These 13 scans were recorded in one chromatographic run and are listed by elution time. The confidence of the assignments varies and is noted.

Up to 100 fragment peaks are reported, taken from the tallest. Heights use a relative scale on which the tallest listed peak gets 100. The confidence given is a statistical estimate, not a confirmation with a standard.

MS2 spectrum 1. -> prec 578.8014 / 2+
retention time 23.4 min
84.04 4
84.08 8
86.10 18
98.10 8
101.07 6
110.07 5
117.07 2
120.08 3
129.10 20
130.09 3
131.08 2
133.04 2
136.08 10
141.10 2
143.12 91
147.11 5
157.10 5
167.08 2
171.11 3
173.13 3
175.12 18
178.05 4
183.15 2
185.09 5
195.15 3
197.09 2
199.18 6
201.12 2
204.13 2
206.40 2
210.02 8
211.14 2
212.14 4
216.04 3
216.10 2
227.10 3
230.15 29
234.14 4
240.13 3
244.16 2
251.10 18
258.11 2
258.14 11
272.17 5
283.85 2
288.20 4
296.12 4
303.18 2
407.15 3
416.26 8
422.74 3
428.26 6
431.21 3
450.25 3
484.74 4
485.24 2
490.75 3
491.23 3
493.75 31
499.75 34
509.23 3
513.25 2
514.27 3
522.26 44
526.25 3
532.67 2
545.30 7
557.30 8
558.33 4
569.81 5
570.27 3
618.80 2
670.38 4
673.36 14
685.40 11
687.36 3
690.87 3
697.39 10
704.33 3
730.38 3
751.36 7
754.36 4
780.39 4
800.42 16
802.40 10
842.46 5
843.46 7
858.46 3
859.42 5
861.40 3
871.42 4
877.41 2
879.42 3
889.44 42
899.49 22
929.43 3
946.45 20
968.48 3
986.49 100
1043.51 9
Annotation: 175.12 is y1 +R, 288.20 is y2 +L, 416.26 is y3 +Q, 545.30 is y4 +E, 673.36 is y5 +Q, 802.40 is y6 +E, 889.44 is y7 +S, 986.49 is y8 +P, 493.75 is y8++, 171.11 is b1 +[Carbamidomethyl]-I, 871.42 is y7-H2O, 968.48 is y8-H2O, 484.74 is y8-H2O++, 485.24 is y8-NH3++, 143.12 is a1, 157.10 is internal-PS-CO, 167.08 is internal-PS-H2O, 185.09 is internal-PS, 84.04 is imm E-H2O, 86.10 is imm L/I, 101.07 is imm Q
Best hit: [Carbamidomethyl]-IPSEQEQLR - medium, 70%
Observed mass: 1155.588 Da

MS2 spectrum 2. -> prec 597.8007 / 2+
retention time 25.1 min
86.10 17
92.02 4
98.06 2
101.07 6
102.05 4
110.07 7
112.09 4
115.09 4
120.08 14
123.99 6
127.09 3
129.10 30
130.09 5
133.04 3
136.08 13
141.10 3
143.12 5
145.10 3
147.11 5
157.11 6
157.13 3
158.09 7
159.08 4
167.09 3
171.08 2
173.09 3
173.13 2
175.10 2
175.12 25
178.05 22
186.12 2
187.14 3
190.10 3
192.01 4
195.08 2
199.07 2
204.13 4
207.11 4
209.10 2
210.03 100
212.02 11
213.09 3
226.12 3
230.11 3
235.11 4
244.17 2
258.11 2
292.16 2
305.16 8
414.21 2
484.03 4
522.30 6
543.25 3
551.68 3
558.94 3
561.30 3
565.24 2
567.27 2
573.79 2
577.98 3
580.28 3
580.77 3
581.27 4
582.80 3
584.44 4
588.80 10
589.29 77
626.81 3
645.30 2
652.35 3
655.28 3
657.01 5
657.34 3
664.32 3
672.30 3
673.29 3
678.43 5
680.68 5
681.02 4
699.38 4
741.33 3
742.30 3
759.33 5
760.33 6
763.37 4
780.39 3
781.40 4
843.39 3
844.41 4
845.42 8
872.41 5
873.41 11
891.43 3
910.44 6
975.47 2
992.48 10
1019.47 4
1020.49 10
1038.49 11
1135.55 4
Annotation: 175.12 is y1 +R, 522.30 is y4 +SLF, 780.39 is y6 +EE, 414.21 is b3 +RQE, 543.25 is b4 +E, 672.30 is b5 +E, 759.33 is b6 +S, 872.41 is b7 +L, 1019.47 is b8 +F, 157.11 is y1-H2O, 158.09 is y1-NH3, 305.16 is y2-NH3, 763.37 is y6-NH3, 891.43 is y7-H2O, 742.30 is b6-NH3, 844.41 is a7, 588.80 is p-NH3++, 86.10 is imm L/I, 101.07 is imm Q, 102.05 is imm E, 112.09 is imm R-NH3, 120.08 is imm F, 760.33 is b6 13C, 781.40 is y6 13C, 845.42 is a7 13C, 873.41 is b7 13C
Best hit: RQEEESLFR as its M+1 isotope - medium, 65%
Observed mass: 1193.587 Da (M+1 peak)

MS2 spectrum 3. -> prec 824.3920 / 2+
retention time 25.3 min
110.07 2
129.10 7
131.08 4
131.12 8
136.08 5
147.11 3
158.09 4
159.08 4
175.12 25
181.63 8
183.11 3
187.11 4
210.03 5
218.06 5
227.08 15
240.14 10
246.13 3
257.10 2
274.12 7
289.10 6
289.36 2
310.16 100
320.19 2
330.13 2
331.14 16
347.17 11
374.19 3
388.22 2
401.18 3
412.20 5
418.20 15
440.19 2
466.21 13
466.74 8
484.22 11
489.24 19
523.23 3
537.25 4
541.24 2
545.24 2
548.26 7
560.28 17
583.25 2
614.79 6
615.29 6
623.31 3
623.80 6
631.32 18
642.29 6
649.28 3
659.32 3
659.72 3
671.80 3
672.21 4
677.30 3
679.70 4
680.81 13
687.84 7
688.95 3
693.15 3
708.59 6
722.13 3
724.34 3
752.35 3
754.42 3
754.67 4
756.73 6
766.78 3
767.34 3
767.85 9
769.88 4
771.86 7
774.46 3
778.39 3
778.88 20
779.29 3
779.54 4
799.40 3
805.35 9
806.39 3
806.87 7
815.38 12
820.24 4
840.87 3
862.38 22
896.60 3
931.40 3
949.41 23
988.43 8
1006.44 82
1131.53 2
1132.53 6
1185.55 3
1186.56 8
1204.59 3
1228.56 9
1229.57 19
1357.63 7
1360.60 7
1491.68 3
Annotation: 175.12 is y1 +R, 388.22 is y4 +GVG, 548.26 is y5 +C[Carbamidomethyl], 677.30 is y6 +E, 466.74 is y8++ +VR, 623.31 is y11++ +PSE, 767.34 is y14++ +C[Carbamidomethyl]GA, 274.12 is b2 +LC[Carbamidomethyl], 331.14 is b3 +G, 158.09 is y1-NH3, 1131.53 is y10-NH3, 1228.56 is y11-NH3, 614.79 is y11-NH3++, 246.13 is a2, 815.38 is p-NH3++, 615.29 is y11-NH3++ 13C, 623.80 is y11++ 13C, 767.85 is y14++ 13C, 1132.53 is y10-NH3 13C, 1229.57 is y11-NH3 13C
Best hit: LC[Carbamidomethyl]GAPSEVREC[Carbamidomethyl]GVGR as its M+1 isotope - fairly high, 90%
Mods: carbamidomethylation on C2 and carbamidomethylation on C11; Formula: C65H111N23O23S2; Observed mass: 1646.769 Da (M+1 peak)

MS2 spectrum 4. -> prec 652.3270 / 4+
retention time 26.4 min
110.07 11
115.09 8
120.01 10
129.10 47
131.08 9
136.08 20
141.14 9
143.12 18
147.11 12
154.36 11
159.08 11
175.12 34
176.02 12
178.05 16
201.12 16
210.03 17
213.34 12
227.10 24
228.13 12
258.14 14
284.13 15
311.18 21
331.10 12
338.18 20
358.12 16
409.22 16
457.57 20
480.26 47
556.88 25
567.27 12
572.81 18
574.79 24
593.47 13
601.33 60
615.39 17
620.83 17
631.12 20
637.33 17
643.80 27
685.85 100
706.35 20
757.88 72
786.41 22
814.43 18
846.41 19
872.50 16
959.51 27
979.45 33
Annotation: 147.11 is y1 +K, 615.39 is y5, 872.50 is y7 +QE, 959.51 is y8 +S, 572.81 is y10++ +GQ, 637.33 is y11++ +E, 685.85 is y12++ +P, 457.57 is y12+++, 757.88 is y14++ +GS, 814.43 is y15++ +I, 201.12 is b2 +TV, 338.18 is b3 +H, 409.22 is b4 +A, 480.26 is b5 +A, 706.35 is b7 +PE, 979.45 is b10 +TN[Deamidated]G, 129.10 is y1-H2O, 227.10 is internal-PE, 228.13 is internal-GIG, 258.14 is internal-IGS, 284.13 is internal-PEG, 110.07 is imm H
Best hit: TVHAAPETN[Deamidated]GIGSPEGQSQEAQLRK - fairly high, 90%
Mods: deamidation on N9; Formula: C108H176N34O41; Observed mass: 2605.279 Da

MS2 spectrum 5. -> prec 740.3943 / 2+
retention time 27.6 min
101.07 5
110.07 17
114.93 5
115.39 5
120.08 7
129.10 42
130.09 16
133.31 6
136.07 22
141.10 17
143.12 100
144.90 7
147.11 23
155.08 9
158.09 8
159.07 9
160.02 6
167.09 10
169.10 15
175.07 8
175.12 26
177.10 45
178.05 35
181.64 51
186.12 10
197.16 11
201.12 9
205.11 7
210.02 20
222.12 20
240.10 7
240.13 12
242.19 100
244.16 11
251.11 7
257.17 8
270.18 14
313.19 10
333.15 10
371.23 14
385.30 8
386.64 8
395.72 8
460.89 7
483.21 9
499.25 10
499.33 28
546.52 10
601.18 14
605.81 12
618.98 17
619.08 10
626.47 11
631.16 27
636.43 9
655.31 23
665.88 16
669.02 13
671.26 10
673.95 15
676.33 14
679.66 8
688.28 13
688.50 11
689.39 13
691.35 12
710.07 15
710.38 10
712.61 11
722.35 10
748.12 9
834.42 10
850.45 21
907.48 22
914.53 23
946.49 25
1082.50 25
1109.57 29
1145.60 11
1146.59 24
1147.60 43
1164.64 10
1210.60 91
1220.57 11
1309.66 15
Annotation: 147.11 is y1 +K, 946.49 is y9, 1109.57 is y10 +Y, 1210.60 is y11 +T, 605.81 is y11++, 1309.66 is y12 +V, 270.18 is b2 +[Carbamidomethyl]-LV, 371.23 is b3 +T, 1220.57 is b11, 129.10 is y1-H2O, 130.09 is y1-NH3, 143.12 is a1, 242.19 is a2, 136.07 is imm Y
Best hit: [Carbamidomethyl]-LVTYGSDRAEALK - fairly high, 85%
Mods: carbamidomethylation on the N-terminus; Formula: C64H106N18O22; Observed mass: 1478.774 Da

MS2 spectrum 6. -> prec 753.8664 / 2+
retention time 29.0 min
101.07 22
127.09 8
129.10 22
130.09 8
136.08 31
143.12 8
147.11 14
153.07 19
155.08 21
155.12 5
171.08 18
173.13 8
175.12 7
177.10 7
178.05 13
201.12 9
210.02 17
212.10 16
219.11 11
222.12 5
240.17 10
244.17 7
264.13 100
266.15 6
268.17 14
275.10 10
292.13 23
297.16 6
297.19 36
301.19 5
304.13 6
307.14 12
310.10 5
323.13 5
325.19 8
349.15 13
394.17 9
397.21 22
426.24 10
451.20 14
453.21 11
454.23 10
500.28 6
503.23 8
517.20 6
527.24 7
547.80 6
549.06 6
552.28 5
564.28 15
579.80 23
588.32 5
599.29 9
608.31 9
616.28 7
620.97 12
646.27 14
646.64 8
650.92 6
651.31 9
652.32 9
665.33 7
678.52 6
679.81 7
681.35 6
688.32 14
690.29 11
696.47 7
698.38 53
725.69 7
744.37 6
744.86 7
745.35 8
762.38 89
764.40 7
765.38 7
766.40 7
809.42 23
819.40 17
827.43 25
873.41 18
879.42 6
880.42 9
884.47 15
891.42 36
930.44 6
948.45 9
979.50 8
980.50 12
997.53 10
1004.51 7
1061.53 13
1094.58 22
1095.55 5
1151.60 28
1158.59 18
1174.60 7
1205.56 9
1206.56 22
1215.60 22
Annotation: 147.11 is y1 +K, 564.28 is y5, 665.33 is y6 +T, 762.38 is y7 +P, 891.42 is y8 +E, 1004.51 is y9 +I, 1061.53 is y10 +G, 1158.59 is y11 +P, 579.80 is y11++, 1215.60 is y12 +G, 608.31 is y12++, 292.13 is b2 +[Carbamidomethyl]-AY, 349.15 is b3 +G, 503.23 is b5 +PG, 745.35 is b7 +IE, 129.10 is y1-H2O, 130.09 is y1-NH3, 500.28 is y5-CH4SO, 698.38 is y7-CH4SO, 744.37 is y7-H2O, 827.43 is y8-CH4SO, 873.41 is y8-H2O, 997.53 is y10-CH4SO, 1094.58 is y11-CH4SO, 547.80 is y11-CH4SO++, 1151.60 is y12-CH4SO, 101.07 is a1, 264.13 is a2, 744.86 is p-H2O++, 212.10 is internal-GPG, 268.17 is internal-PGI, 325.19 is internal-GPGI, 397.21 is internal-PGIE, 517.20 is internal-PTGNM[Oxidation], 136.08 is imm Y
Best hit: [Carbamidomethyl]-AYGPGIEPTGNM[Oxidation]VK - low, 60%
Observed mass: 1505.718 Da

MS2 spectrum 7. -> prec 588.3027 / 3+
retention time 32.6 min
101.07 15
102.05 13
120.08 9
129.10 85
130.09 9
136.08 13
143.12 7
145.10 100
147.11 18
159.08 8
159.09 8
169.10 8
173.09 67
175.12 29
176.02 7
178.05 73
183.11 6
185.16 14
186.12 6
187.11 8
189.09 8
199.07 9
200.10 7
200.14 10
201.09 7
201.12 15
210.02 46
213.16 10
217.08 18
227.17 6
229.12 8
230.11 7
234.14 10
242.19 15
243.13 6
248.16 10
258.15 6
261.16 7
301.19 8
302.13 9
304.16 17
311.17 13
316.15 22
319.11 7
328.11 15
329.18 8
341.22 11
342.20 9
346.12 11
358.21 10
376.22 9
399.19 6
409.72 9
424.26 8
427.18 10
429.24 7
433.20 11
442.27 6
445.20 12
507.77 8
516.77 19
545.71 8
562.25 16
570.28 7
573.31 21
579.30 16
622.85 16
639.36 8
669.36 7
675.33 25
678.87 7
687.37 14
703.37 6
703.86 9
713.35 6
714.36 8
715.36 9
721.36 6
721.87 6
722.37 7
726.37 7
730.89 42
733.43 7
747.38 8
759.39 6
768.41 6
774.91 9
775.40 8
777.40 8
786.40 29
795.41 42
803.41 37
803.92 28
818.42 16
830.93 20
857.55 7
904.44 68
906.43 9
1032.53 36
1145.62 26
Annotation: 175.12 is y1 +R, 304.16 is y2 +E, 433.20 is y3 +E, 562.25 is y4 +E, 675.33 is y5 +L, 904.44 is y7 +TQ, 1032.53 is y8 +K, 516.77 is y8++, 1145.62 is y9 +L, 573.31 is y9++, 622.85 is y10++ +V, 687.37 is y11++ +E, 730.89 is y12++ +S, 795.41 is y13++ +E, 830.93 is y14++ +A, 173.09 is b2 +TA, 302.13 is b3 +E, 507.77 is y8-H2O++, 721.87 is y12-H2O++, 722.37 is y12-NH3++, 786.40 is y13-H2O++, 721.36 is b13-NH3++, 145.10 is a2, 185.16 is internal-VL-CO, 189.09 is internal-ES-CO, 199.07 is internal-ES-H2O, 201.09 is internal-AE, 201.12 is internal-EV-CO, 213.16 is internal-VL, 217.08 is internal-ES, 229.12 is internal-EV, 230.11 is internal-TQ, 242.19 is internal-LK, 243.13 is internal-LE, 316.15 is internal-SEV, 328.11 is internal-ESE-H2O, 342.20 is internal-EVL, 346.12 is internal-ESE, 358.21 is internal-KTQ, 429.24 is internal-SEVL, 445.20 is internal-ESEV, 101.07 is imm Q, 102.05 is imm E
Best hit: TAESEVLKTQLEEER as its M+1 isotope - high, 99%
Mods: none; Formula: C73H124N20O30; Observed mass: 1761.886 Da (M+1 peak)

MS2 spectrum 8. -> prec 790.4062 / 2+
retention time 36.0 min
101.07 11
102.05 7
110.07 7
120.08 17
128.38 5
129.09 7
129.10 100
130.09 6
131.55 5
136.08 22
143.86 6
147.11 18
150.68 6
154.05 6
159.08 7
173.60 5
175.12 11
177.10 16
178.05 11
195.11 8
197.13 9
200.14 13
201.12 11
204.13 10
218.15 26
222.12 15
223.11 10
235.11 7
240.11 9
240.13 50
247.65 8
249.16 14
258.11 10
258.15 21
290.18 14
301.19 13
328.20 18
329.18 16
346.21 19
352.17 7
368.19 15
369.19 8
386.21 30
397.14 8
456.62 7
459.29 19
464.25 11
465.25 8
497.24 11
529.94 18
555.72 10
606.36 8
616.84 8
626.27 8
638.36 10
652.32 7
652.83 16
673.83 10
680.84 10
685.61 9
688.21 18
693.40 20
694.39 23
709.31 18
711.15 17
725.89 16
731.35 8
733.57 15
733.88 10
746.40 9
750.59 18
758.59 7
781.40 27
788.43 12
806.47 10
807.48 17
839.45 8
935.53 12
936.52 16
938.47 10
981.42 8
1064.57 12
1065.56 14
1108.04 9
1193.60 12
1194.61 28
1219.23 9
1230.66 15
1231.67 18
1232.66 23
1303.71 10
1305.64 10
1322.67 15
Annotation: 147.11 is y1 +K, 218.15 is y2 +A, 346.21 is y3 +Q, 459.29 is y4 +L, 606.36 is y5 +F, 693.40 is y6 +S, 806.47 is y7 +L, 935.53 is y8 +E, 1064.57 is y9 +E, 1193.60 is y10 +E, 258.15 is b2 +EK, 386.21 is b3 +Q, 129.10 is y1-H2O, 130.09 is y1-NH3, 200.14 is y2-H2O, 201.12 is y2-NH3, 328.20 is y3-H2O, 329.18 is y3-NH3, 652.32 is y11-H2O++, 652.83 is y11-NH3++, 240.13 is b2-H2O, 368.19 is b3-H2O, 497.24 is b4-H2O, 102.05 is a1, 781.40 is p-NH3++, 101.07 is imm Q, 120.08 is imm F, 694.39 is y6 13C, 807.48 is y7 13C, 1065.56 is y9 13C, 1194.61 is y10 13C
Best hit: EKQEEELSFLQAK as its M+1 isotope - high, 99%
Mods: none; Formula: C69H111N17O25; Observed mass: 1578.798 Da (M+1 peak)

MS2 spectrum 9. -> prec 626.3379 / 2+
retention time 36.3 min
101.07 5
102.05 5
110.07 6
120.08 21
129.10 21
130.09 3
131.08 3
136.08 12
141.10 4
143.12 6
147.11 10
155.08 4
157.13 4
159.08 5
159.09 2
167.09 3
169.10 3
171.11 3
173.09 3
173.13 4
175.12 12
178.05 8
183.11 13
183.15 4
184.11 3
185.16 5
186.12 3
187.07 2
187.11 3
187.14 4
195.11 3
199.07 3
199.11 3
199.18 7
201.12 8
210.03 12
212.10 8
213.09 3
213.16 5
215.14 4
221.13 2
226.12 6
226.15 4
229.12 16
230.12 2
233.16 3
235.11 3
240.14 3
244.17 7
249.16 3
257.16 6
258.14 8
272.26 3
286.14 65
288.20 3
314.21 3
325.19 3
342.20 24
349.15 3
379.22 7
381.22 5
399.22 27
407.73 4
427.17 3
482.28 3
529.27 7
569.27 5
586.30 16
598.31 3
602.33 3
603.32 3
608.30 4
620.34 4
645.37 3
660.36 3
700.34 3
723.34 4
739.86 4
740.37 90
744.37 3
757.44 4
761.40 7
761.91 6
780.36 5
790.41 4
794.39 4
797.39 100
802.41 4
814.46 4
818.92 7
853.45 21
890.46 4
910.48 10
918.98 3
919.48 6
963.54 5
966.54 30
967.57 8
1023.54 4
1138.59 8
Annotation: 175.12 is y1 +R, 529.27 is y4 +PQE, 740.37 is y6 +PN, 853.45 is y7 +I, 966.54 is y8 +I, 1138.59 is y9 +D[Carbamidomethyl], 286.14 is b2 +ID[Carbamidomethyl], 399.22 is b3 +I, 723.34 is y6-NH3, 381.22 is b3-H2O, 258.14 is a2, 325.19 is internal-IPN, 101.07 is imm Q, 102.05 is imm E
Best hit: ID[Carbamidomethyl]IIPNPQER - medium, 65% or [Carbamidomethyl]-IDIIPNPQER - very low, 5%
These differ only in where the modification sits.
Observed mass: 1250.661 Da

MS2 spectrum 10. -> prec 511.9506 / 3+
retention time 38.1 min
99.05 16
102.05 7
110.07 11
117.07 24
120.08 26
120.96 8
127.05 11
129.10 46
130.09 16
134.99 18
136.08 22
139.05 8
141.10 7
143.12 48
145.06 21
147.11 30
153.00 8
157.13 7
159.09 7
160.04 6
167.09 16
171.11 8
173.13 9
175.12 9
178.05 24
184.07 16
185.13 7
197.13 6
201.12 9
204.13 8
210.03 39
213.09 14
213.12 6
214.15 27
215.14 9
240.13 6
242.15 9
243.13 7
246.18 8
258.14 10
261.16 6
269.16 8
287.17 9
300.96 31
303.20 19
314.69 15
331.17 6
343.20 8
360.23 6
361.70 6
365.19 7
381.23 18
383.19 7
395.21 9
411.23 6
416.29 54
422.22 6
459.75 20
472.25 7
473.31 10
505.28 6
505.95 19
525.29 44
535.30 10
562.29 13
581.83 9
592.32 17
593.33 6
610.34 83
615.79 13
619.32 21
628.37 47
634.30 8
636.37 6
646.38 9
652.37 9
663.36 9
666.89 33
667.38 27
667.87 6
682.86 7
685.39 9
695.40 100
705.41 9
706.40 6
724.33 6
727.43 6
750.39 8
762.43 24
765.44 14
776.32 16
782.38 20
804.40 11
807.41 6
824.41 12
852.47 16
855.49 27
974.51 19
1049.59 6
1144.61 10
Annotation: 147.11 is y1 +K, 246.18 is y2 +V, 303.20 is y3 +G, 416.29 is y4 +I, 628.37 is y6 +PD, 314.69 is y6++, 727.43 is y7 +V, 855.49 is y9 +GA, 525.29 is y10++ +H[Carbamidomethyl], 581.83 is y11++ +L, 610.34 is y12++ +G, 666.89 is y13++ +L, 695.40 is y14++ +G, 145.06 is b2 +GS, 807.41 is b9, 129.10 is y1-H2O, 130.09 is y1-NH3, 127.05 is b2-H2O, 184.07 is b3-H2O, 331.17 is b7-H2O++, 395.21 is b9-H2O++, 117.07 is a2, 505.95 is p-H2O+++, 240.13 is internal-SGL-H2O, 258.14 is internal-SGL, 365.19 is internal-GLH[Carbamidomethyl], 383.19 is internal-AVPD, 422.22 is internal-GLH[Carbamidomethyl]G, 110.07 is imm H
Best hit: GSGLGLH[Carbamidomethyl]GAVPDIGVK - medium, 75%
Observed mass: 1532.830 Da

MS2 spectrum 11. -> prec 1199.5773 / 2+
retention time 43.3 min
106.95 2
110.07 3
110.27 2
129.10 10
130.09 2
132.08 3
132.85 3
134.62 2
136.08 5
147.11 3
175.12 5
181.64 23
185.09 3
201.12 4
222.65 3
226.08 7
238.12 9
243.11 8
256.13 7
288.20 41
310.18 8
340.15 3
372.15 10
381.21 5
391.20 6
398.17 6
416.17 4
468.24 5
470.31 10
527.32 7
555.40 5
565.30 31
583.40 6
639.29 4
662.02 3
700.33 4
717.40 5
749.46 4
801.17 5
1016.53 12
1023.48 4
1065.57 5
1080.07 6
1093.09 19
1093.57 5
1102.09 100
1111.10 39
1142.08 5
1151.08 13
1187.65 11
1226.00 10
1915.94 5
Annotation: 147.11 is y1 +K, 310.18 is y2 +Y, 381.21 is y3 +A, 468.24 is y4 +S, 565.30 is y5 +P, 243.11 is b2 +NQ, 372.15 is b3 +E, 129.10 is y1-H2O, 130.09 is y1-NH3, 226.08 is b2-NH3, 110.07 is imm H, 136.08 is imm Y
Best hit: NQESSFNLTHFGTQQIPSAYK as its M+1 isotope - fairly high, 90%
Mods: none; Formula: C106H157N29O35; Observed mass: 2397.140 Da (M+1 peak)

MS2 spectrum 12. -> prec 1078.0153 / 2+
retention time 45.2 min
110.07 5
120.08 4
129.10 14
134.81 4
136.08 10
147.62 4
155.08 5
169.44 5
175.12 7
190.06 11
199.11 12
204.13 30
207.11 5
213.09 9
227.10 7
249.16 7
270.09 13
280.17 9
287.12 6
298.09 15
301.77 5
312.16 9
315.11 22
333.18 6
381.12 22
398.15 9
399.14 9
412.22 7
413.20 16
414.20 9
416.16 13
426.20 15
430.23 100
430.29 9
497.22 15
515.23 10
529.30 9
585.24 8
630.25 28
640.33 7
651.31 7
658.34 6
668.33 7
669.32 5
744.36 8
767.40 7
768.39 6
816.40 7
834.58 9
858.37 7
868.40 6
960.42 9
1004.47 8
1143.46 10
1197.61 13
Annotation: 204.13 is y2 +GK, 333.18 is y3 +E, 430.23 is y4 +P, 529.30 is y5 +V, 658.34 is y6 +E, 315.11 is b2 +[Carbamidomethyl]-C[Carbamidomethyl]P, 416.16 is b3 +T, 515.23 is b4 +V, 630.25 is b5 +D, 858.37 is b7 +ID, 129.10 is y1-H2O, 412.22 is y4-H2O, 413.20 is y4-NH3, 640.33 is y6-H2O, 398.15 is b3-H2O, 497.22 is b4-H2O, 190.06 is a1, 287.12 is a2, 199.11 is internal-PT, 213.09 is internal-PD, 227.10 is internal-PE, 312.16 is internal-PDV, 426.20 is internal-PDVN, 668.33 is internal-PDVNIE
Best hit: [Carbamidomethyl]-C[Carbamidomethyl]PTVDIDTPDVNIEVPEGK - medium, 75%
Observed mass: 2154.016 Da

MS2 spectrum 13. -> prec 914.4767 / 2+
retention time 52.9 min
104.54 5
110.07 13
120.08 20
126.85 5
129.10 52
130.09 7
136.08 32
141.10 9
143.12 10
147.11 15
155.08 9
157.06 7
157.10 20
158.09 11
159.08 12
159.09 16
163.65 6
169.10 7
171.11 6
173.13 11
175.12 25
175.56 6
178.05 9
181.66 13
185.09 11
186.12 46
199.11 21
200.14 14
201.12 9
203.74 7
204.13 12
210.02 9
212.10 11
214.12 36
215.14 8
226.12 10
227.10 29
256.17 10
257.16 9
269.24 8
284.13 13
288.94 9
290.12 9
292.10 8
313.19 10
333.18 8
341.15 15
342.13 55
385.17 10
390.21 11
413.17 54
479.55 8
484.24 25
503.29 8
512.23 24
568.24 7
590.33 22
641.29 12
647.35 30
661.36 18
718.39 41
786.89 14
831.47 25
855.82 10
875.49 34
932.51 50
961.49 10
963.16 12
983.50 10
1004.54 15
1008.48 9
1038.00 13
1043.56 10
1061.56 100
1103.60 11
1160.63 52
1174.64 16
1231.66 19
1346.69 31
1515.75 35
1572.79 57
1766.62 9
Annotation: -
Best hit: unknown
Observed mass: 1826.939 Da

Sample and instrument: The origin of the sample is Mus musculus. Recorded for this sample: material: keratinocytes; genotype: Cre-inducible TurboID-MAP3K1 transgenic. Protease: trypsin. The spectra come from Orbitrap Eclipse, and fragmentation was by HCD.